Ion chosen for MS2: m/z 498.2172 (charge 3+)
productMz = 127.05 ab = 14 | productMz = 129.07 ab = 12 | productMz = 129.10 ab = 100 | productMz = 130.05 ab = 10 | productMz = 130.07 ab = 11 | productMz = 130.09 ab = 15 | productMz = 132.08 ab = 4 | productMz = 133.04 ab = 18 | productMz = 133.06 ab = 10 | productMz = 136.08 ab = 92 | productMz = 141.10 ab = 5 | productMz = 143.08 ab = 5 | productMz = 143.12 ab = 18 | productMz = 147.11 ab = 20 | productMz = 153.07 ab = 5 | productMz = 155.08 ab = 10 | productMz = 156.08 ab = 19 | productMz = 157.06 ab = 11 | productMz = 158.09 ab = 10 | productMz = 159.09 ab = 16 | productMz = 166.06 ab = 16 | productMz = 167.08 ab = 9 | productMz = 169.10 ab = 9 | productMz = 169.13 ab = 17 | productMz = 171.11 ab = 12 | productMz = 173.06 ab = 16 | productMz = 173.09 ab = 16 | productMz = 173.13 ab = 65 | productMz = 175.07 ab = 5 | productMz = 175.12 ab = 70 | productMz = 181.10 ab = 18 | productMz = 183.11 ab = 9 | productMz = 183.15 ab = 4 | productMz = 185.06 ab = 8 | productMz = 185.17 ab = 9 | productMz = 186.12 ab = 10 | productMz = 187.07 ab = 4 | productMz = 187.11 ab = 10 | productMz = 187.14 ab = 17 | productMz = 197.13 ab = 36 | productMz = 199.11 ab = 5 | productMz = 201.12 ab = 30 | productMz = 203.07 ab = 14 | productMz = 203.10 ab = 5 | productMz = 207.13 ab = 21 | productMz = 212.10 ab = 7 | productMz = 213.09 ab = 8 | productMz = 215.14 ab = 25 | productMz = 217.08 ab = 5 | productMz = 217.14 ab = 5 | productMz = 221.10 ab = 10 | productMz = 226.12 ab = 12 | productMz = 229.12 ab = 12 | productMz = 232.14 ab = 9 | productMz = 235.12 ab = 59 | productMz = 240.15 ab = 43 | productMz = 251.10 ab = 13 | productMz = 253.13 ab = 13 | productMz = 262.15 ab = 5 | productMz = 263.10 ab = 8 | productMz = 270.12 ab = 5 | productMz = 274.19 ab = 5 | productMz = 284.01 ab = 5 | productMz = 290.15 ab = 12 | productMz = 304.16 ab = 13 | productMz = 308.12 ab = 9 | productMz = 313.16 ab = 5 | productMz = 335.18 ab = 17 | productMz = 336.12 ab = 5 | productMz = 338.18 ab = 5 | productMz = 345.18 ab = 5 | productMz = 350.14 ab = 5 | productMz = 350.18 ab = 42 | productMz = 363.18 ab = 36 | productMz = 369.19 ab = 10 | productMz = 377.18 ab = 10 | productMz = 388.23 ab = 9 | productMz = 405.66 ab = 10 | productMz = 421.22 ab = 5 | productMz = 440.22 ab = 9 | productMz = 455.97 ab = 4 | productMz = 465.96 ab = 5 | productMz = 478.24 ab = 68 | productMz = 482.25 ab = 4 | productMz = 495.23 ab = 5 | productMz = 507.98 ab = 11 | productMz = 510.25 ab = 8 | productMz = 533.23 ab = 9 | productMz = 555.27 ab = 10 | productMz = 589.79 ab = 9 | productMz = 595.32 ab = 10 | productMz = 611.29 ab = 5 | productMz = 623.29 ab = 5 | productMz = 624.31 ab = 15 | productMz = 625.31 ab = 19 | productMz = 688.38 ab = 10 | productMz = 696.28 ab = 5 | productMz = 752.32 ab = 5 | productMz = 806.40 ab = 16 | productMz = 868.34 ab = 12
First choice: GDYKDSSDFGAPHP
Assignment confidence: 99%
Modifications: none | Molecular formula: C65H89N17O24 | Theoretical neutral mass: 1491.6266 Da | Share of listed intensity explained: 23% | Bond coverage: 7 of 13 | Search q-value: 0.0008 | Taxon: Homo sapiens | Measured neutral mass: 1491.630 Da | Order not fixed by the main ion series: G1-D2, K4-D8, H13-P14
Marked peaks: 136.08 is imm. Y | 173.06 is b2 | 235.12 is y2-H2O | 253.13 is y2 | 308.12 is a3 | 313.16 is y6++ | 336.12 is b3 | 350.18 is y3 | 421.22 is y4 | 478.24 is y5 | 625.31 is y6 | 868.34 is b8

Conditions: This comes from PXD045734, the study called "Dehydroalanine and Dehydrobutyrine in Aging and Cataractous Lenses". Species sampled: Homo sapiens. Sample conditions: material: lens fiber cells; extract: urea-insoluble fraction; lens region: outer nucleus. Proteins were digested with trypsin. Mass spectrometer: Q Exactive. Fragmentation method: HCD.